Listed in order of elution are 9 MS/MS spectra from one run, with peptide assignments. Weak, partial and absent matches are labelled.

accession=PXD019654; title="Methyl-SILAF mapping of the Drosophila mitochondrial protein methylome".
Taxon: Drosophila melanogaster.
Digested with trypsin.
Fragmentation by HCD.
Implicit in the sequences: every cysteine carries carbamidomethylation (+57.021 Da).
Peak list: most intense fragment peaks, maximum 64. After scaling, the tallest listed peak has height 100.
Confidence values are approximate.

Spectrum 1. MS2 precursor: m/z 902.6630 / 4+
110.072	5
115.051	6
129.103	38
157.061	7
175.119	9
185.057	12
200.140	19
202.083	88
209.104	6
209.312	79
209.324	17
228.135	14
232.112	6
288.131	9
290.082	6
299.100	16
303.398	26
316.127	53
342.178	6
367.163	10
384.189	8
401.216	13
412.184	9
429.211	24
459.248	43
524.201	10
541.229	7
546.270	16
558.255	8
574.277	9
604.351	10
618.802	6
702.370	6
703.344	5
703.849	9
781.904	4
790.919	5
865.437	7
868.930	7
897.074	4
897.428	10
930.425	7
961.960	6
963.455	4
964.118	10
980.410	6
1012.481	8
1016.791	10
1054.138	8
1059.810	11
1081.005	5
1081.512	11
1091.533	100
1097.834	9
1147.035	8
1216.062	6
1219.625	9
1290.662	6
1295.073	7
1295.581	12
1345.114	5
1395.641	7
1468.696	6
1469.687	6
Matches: {"SNNLECVTVCHMHTEGPGEYAKPEYKDHFR with an M+2 precursor": 0.99}
Calculated mass: 3604.5922 Da; Matched intensity: 64%; Cleavages seen: 20 of 29
Peak labels: {"y(8)": 1091.533, "b(2)": 202.083, "b(3)": 316.127, "y(3)": 459.248, "b(4)": 429.211, "int(AK)": 200.140, "b(3)-NH3": 299.100, "y(8)++": 546.270, "int(NL)": 228.135, "a(4)": 401.216, "y(21)++ isotope": 1295.581, "b(2)-NH3": 185.057, "y(18)++ isotope": 1081.512, "y(26)+++": 1059.810, "y(15)++": 897.428, "y(25)+++": 1016.791, "y(9)": 1219.625, "a(3)": 288.131, "y(4)": 574.277, "y(1)": 175.119, "b(4)-NH3": 412.184, "b(5)": 558.255, "y(17)++": 1012.481, "y(23)+++": 930.425, "y(14)++": 868.930, "y(6)": 865.437, "b(5)-NH3": 541.229, "y(21)++": 1295.073, "y(16)++": 961.960, "int(NNL)": 342.178, "int(EC)": 290.082, "y(10)": 1290.662, "y(5)": 702.370, "y(18)++": 1081.005, "immonium H": 110.072, "y(24)+++": 963.455}

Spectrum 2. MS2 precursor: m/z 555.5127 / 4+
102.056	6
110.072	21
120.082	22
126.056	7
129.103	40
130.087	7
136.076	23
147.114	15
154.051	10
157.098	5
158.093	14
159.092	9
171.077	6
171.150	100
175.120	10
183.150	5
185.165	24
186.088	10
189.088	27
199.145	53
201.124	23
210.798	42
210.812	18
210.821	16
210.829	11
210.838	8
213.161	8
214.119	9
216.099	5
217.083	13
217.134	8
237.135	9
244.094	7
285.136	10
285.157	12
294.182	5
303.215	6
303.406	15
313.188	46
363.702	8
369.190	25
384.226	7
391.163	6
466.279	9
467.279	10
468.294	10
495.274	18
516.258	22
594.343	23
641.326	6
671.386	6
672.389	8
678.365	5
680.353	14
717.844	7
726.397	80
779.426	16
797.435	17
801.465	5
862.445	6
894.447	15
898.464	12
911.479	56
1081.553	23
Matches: no confident match

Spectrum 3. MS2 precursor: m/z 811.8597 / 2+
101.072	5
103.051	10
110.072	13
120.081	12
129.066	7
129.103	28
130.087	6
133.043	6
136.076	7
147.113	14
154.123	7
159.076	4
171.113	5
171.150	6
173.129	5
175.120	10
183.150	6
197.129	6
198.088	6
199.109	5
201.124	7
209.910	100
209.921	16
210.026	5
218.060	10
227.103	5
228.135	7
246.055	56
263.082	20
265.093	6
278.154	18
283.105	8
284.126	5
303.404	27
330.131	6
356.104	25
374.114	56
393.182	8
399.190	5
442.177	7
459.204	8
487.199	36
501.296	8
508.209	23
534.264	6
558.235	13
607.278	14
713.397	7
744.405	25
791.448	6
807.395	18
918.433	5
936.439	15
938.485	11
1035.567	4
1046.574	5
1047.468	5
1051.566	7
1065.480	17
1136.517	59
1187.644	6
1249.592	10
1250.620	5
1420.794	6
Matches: {"(fo)-GCQIAEESLVDDMK": 0.90}
Calculated mass: 1621.6964 Da; Mass error: +5.2 ppm; Matched intensity: 54%; Cleavages seen: 11 of 13
Peak labels: {"y(10)": 1136.517, "b(2)": 246.055, "b(3)": 374.114, "b(4)": 487.199, "y(1)-H2O": 129.103, "b(3)-H2O": 356.104, "y(4)": 508.209, "y(7)": 807.395, "y(2)": 278.154, "y(9)": 1065.480, "y(8)": 936.439, "y(5)": 607.278, "y(1)": 147.113, "b(5)": 558.235, "y(11)": 1249.592, "a(2)": 218.060, "a(4)": 459.204, "y(3)": 393.182, "int(SL)": 201.124, "immonium C(cam)": 133.043, "y(1)-NH3": 130.087, "int(AEE)": 330.131, "y(9)-H2O": 1047.468, "immonium Q": 101.072, "int(SL-CO)": 173.129, "y(8)-H2O": 918.433}

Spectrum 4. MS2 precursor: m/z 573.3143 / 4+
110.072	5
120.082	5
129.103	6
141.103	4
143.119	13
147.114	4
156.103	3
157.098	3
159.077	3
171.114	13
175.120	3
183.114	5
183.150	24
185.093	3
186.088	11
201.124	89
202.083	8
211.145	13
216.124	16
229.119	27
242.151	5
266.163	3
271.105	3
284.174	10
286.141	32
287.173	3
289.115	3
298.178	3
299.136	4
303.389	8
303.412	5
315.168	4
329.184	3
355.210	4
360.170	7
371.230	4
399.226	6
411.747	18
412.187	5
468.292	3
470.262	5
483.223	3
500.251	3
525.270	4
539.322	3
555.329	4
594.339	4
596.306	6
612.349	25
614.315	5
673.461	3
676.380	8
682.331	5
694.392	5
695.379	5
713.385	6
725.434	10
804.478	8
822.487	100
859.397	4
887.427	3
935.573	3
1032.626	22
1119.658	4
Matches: {"DLGLASGVANASNSPIPLGSLAHK with an M+1 precursor": 0.98}
Calculated mass: 2288.2125 Da; Matched intensity: 84%; Cleavages seen: 17 of 23
Peak labels: {"y(8)": 822.487, "a(2)": 201.124, "b(3)": 286.141, "b(2)": 229.119, "y(6)": 612.349, "int(PI-CO)": 183.150, "y(10)": 1032.626, "y(8)++": 411.747, "int(LG-CO)": 143.119, "int(LG)": 171.114, "int(PI)": 211.145, "int(AN)": 186.088, "y(7)": 725.434, "y(2)": 284.174, "y(8)-H2O": 804.478, "int(SN)": 202.083, "b(8)": 713.385, "b(4)": 399.226, "b(7)-H2O": 596.306, "y(1)-H2O": 129.103, "b(8)-H2O": 695.379, "b(7)": 614.315, "int(GLA)": 242.151, "b(5)": 470.262, "immonium H": 110.072, "y(3)": 355.210, "y(6)-H2O": 594.339, "int(NSP)": 299.136, "y(11)": 1119.658, "a(4)": 371.230, "y(5)": 555.329, "y(1)": 147.114, "int(ASGV)": 315.168, "int(PLGSLA)": 539.322, "y(2)-H2O": 266.163, "int(SNS)": 289.115, "int(AS)": 159.077, "y(9)": 935.573, "int(SPI)": 298.178, "int(GV)": 157.098, "int(GLAS)": 329.184, "int(SP)": 185.093, "int(SNS-H2O)": 271.105, "y(4)": 468.292}

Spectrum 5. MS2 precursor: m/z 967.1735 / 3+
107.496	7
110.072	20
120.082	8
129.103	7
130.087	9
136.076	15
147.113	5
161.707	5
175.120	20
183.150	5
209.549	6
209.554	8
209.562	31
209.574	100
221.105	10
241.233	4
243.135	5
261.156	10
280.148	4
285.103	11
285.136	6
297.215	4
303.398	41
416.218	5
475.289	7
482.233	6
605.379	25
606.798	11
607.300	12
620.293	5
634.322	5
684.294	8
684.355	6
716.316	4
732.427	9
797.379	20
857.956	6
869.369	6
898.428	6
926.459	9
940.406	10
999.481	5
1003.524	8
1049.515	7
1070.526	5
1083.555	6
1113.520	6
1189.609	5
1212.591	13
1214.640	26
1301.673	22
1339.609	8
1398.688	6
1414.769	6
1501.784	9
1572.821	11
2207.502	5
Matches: {"HM(ox)VNWITTNVLASISPQQEKETLNK with an M+2 precursor": 0.95}
Calculated mass: 2896.4753 Da; Matched intensity: 40%; Cleavages seen: 16 of 24
Peak labels: {"y(10)": 1214.640, "y(11)": 1301.673, "immonium H": 110.072, "b(6)": 797.379, "b(10)": 1212.591, "b(10)++ isotope": 607.300, "b(10)++": 606.798, "b(2)": 285.103, "y(14)": 1572.821, "b(2)-CH4SO": 221.105, "y(2)": 261.156, "y(1)-NH3": 130.087, "y(6)": 732.427, "y(13)": 1501.784, "b(5)": 684.294, "y(1)-H2O": 129.103, "b(9)-CH4SO": 1049.515, "y(4)": 475.289, "b(9)": 1113.520, "b(7)": 898.428, "y(12)": 1414.769, "b(8)": 999.481, "y(1)": 147.113, "int(TTNV)": 416.218, "b(5)-CH4SO": 620.293}

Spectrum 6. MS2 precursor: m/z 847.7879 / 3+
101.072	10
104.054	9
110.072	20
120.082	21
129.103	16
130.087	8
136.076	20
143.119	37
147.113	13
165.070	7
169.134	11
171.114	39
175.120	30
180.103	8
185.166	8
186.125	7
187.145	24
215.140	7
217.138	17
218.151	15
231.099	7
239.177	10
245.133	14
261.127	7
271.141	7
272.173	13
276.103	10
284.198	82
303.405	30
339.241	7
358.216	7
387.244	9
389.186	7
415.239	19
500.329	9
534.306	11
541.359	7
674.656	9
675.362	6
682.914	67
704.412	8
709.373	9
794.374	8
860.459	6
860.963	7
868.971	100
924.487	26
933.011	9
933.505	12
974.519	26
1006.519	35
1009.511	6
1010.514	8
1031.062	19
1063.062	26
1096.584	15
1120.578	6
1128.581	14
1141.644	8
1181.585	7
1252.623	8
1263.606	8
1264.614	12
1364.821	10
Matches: {"GILMLM(ox)QPCDHIIEIAFPLRR with an M+2 precursor": 0.90}
Calculated mass: 2538.3273 Da; Matched intensity: 66%; Cleavages seen: 9 of 20
Peak labels: {"y(14)++": 868.971, "b(3)": 284.198, "y(11)++": 682.914, "b(2)": 171.114, "a(2)": 143.119, "y(16)++": 1006.519, "y(1)": 175.120, "y(17)++": 1063.062, "y(16)-CH4SO++": 974.519, "y(15)-NH3++": 924.487, "immonium F": 120.082, "immonium H": 110.072, "b(4)": 415.239, "y(17)-CH4SO++": 1031.062, "int(LM-CO)": 217.138, "y(18)-CH4SO++": 1096.584, "y(18)++": 1128.581, "int(LM)": 245.133, "y(11)": 1364.821, "immonium Q": 101.072, "int(M(ox)Q)": 276.103, "immonium M": 104.054, "a(4)": 387.244, "int(LM(ox))": 261.127, "y(14)-NH3++ isotope": 860.963, "int(LM(ox)Q)": 389.186, "int(ILM)": 358.216, "y(4)": 541.359, "b(6)": 675.362, "y(14)-NH3++": 860.459}

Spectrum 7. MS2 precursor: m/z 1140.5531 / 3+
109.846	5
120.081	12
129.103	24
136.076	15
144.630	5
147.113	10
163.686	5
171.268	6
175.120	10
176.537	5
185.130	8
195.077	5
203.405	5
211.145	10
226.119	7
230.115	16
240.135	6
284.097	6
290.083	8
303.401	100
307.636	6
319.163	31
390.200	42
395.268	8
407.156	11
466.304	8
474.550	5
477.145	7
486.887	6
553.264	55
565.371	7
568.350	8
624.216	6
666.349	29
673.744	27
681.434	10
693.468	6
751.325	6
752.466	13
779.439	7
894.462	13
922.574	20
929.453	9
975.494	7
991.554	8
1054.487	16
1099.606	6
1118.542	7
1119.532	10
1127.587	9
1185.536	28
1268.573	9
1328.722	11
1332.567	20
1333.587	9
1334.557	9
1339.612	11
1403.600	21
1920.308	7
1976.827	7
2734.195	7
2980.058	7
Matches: {"TQKPIIAAVN(deam)GYALGGGCELAM(ox)MCDIIYAGDK with an M+2 precursor": 0.90}
Calculated mass: 3416.6125 Da; Matched intensity: 59%; Cleavages seen: 18 of 31
Peak labels: {"y(5)": 553.264, "y(4)": 390.200, "y(3)": 319.163, "y(6)": 666.349, "y(10)": 1185.536, "y(1)-H2O": 129.103, "y(12)": 1403.600, "b(9)": 922.574, "y(11)": 1332.567, "y(9)": 1054.487, "b(2)": 230.115, "immonium Y": 136.076, "y(8)": 894.462, "b(7)": 752.466, "y(12)-CH4SO": 1339.612, "int(N(deam)GYA)": 407.156, "b(13)": 1328.722, "b(6)": 681.434, "int(PI)": 211.145, "y(1)": 147.113, "y(11)-CH4SO": 1268.573, "y(25)++": 1333.587, "int(PIIAA)": 466.304, "int(CE)": 290.083, "int(PIIA)": 395.268, "int(IA)": 185.130, "b(5)": 568.350, "y(7)": 779.439, "y(18)": 1976.827, "int(PIIAAV)": 565.371}

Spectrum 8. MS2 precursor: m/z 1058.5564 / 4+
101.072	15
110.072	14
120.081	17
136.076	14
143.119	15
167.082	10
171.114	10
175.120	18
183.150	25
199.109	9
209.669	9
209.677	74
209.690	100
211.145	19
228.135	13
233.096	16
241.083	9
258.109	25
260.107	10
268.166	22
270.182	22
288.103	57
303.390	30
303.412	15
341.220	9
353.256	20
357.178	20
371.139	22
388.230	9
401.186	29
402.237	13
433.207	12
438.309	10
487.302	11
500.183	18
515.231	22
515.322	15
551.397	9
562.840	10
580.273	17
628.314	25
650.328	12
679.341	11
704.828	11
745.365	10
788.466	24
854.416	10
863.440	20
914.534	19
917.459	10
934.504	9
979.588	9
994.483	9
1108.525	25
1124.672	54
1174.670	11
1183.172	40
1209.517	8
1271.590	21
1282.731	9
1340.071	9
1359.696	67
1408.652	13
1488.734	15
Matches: {"LPGISETAM(ox)IFAGVDVTREPIPVLPTVHYNMGGVPTNYR with an M+3 precursor": 0.60}
Peak labels: {"a(2)": 183.150, "y(10)": 1108.525, "b(3)": 268.166, "y(11)": 1271.590, "y(8)": 863.440, "b(2)": 211.145, "y(1)": 175.120, "immonium F": 120.081, "immonium H": 110.072, "immonium Y": 136.076, "y(12)": 1408.652, "y(5)": 650.328, "y(12)++": 704.828, "y(9)": 994.483}

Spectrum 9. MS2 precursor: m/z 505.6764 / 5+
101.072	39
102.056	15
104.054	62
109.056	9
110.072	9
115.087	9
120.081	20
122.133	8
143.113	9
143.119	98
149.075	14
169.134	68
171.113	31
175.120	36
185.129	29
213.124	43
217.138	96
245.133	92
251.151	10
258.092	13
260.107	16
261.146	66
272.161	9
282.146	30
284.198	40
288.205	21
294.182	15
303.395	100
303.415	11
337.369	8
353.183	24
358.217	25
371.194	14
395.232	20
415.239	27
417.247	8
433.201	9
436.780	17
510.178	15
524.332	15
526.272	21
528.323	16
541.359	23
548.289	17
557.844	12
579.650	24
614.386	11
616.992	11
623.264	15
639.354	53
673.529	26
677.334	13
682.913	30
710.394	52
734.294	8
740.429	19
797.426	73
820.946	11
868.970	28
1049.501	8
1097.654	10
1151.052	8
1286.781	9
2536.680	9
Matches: {"GILMLMQPCDHIIEIAFPLRR with an M+1 precursor": 0.98}
Calculated mass: 2522.3324 Da; Matched intensity: 37%; Cleavages seen: 12 of 20
Peak labels: {"a(2)": 143.119, "immonium M": 104.054, "b(3)": 284.198, "immonium Q": 101.072, "y(1)": 175.120, "b(2)": 171.113, "y(11)++": 682.913, "y(14)++": 868.970, "b(4)": 415.239, "int(ILM)": 358.217, "y(14)+++": 579.650, "y(4)": 541.359, "immonium F": 120.081, "y(12)++": 740.429, "y(7)++": 436.780, "b(5)": 528.323, "y(4)-NH3": 524.332, "int(PCDH)": 510.178, "immonium E": 102.056, "int(PCDHI)": 623.264, "y(9)++": 557.844, "y(10)++": 614.386, "y(9)-NH3": 1097.654, "immonium H": 110.072}